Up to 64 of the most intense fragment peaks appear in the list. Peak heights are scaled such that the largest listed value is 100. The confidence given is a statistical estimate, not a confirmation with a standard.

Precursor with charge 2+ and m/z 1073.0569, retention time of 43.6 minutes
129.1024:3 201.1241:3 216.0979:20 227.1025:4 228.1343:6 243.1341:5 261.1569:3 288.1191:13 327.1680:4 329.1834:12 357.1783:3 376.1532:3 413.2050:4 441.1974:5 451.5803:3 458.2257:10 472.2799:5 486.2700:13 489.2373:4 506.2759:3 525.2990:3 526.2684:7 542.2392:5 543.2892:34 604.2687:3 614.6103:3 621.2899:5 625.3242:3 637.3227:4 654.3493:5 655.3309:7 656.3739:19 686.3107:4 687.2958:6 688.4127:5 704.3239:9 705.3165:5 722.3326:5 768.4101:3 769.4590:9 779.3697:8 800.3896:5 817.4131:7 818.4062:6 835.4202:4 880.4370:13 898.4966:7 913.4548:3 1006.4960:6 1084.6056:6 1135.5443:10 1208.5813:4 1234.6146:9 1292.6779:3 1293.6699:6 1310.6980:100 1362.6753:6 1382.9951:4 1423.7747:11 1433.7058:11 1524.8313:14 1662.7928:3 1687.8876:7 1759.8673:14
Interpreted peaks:
- y2 +NK, 261.1569
- y4 +PQ, 486.2700
- y5 +G, 543.2892
- y6 +L, 656.3739
- y7 +I, 769.4590
- y8 +E, 898.4966
- y10 +SV, 1084.6056
- y12 +PE, 1310.6980
- y13 +L, 1423.7747
- y14 +T, 1524.8313
- y15 +Y, 1687.8876
- b2 +TN, 216.0979
- b3 +L, 329.1834
- b4 +E, 458.2257
- b5 +Y, 621.2899
- b6 +T, 722.3326
- b7 +L, 835.4202
- y1-18, 129.1024
- y5-17, 526.2684
- y12-18, 1292.6779
- y12-17, 1293.6699
- b4-17, 441.1974
- b5-17, 604.2687
- b6-18, 704.3239
- b6-17, 705.3165
- b7-18, 817.4131
- b7-17, 818.4062
- int(PE), 227.1025
- int(NL), 228.1343
- int(LE), 243.1341
- int(NLE), 357.1783
- int(PESV), 413.2050
- int(PESVEI), 655.3309
Suggested sequence: TNLEYTLPESVEILGPQNK, 0.99
Elemental formula: C95H153N23O33 | Monoisotopic mass: 2144.1001 Da | Precursor error: -0.4 ppm | Cleavages seen: 13 of 18 | Organism: Saccharomyces cerevisiae | Peptide ends: one end was not made by the enzyme

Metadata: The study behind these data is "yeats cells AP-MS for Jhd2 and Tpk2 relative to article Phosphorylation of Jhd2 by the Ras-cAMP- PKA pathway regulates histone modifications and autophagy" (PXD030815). The sample material stems from Saccharomyces cerevisiae. Conditions of this sample: material: affinity-purified protein complexes from cell lysate; medium: YPD rich medium; time: grown to OD600 1.0; extract: anti-FLAG or IgG bead affinity purification, on-bead trypsin digest. enzyme=trypsin. These are HCD spectra acquired on Q Exactive HF.